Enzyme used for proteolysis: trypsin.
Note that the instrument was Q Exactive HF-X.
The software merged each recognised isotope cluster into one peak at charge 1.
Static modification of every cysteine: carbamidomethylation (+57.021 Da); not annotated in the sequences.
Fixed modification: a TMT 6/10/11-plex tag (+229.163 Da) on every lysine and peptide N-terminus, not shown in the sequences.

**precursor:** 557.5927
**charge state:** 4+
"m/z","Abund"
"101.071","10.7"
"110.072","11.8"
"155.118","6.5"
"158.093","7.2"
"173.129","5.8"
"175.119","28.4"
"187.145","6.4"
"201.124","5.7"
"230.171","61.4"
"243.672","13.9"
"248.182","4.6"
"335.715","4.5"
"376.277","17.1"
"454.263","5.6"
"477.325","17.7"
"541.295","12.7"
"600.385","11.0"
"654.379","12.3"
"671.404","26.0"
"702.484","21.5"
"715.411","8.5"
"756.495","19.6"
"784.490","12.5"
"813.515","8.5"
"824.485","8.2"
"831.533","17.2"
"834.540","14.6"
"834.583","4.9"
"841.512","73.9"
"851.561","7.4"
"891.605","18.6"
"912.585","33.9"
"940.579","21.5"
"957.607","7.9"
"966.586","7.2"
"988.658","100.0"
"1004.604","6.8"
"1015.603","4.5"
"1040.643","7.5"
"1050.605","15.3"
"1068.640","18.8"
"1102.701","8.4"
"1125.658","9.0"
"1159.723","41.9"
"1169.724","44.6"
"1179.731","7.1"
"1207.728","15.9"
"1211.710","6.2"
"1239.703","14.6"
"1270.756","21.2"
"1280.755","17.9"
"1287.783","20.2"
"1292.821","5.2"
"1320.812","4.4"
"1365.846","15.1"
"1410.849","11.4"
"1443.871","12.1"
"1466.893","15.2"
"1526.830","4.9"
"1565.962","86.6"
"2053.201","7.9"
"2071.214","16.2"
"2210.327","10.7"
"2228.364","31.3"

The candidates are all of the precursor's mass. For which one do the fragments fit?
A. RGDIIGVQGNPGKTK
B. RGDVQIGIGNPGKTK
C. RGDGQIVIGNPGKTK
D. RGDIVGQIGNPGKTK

A, that is, RGDIIGVQGNPGKTK.

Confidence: 99%
Peak assignments: 101.071: immonium Q | 230.171: tag ion | 376.277: y1 | 477.325: y2 | 541.295: b3-NH3 | 654.379: b4-NH3 | 671.404: b4 | 756.495: a5 | 784.490: b5 | 813.515: a6 | 824.485: b6-NH3 | 834.583: y3 | 841.512: b6 | 891.605: y4 | 912.585: a7 | 940.579: b7 | 988.658: y5 | 1040.643: a8 | 1068.640: b8 | 1102.701: y6 | 1125.658: b9 | 1159.723: y7 | 1211.710: a10 | 1239.703: b10 | 1270.756: y8-NH3 | 1287.783: y8 | 1443.871: y10